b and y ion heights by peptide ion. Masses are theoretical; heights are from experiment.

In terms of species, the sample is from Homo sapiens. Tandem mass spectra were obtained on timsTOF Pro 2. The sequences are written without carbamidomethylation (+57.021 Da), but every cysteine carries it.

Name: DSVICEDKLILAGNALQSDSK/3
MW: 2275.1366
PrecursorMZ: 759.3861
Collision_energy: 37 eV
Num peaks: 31
234.145 26 y2
302.135 56 b3
349.172 7 y3
415.219 31 b4
431.717 67 y8(2+)
436.204 25 y4
460.228 8 y9(2+)
474.211 15 b8(2+)
530.753 15 b9(2+)
564.262 14 y5
575.249 15 b5
587.295 19 b10(2+)
643.837 47 b11(2+)
677.346 100 y6
679.355 38 b12(2+)
704.292 28 b6
729.420 18 y14(2+)
748.384 60 y7
819.319 19 b7
851.455 24 y16(2+)
862.427 22 y8
919.448 53 y9
931.470 16 y17(2+)
947.414 17 b8
990.485 38 y10
1060.498 26 b9
1103.569 16 y11
1173.582 34 b10
1216.653 33 y12
1357.703 40 b12
1414.725 17 b13

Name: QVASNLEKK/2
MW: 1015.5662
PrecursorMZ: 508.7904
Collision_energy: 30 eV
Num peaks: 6
275.208 69 y2
517.334 17 y4
718.409 93 y6
742.373 38 b7
789.446 21 y7
888.515 100 y8

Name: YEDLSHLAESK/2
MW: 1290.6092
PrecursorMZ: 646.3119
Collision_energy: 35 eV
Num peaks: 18
234.145 24 y2
293.113 95 b2
363.187 56 y3
408.140 91 b3
434.225 64 y4
521.224 38 b4
547.309 62 y5
608.256 20 b5
684.367 52 y6
745.315 70 b6
771.400 100 y7
858.399 69 b7
884.484 31 y8
929.436 10 b8
999.511 56 y9
1058.479 54 b9
1128.553 42 y10
1145.511 10 b10

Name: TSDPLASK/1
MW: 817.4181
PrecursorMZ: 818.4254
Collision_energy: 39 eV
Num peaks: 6
304.114 53 b3
401.167 29 b4
418.266 68 y4
515.319 100 y5
630.346 20 y6
672.320 55 b7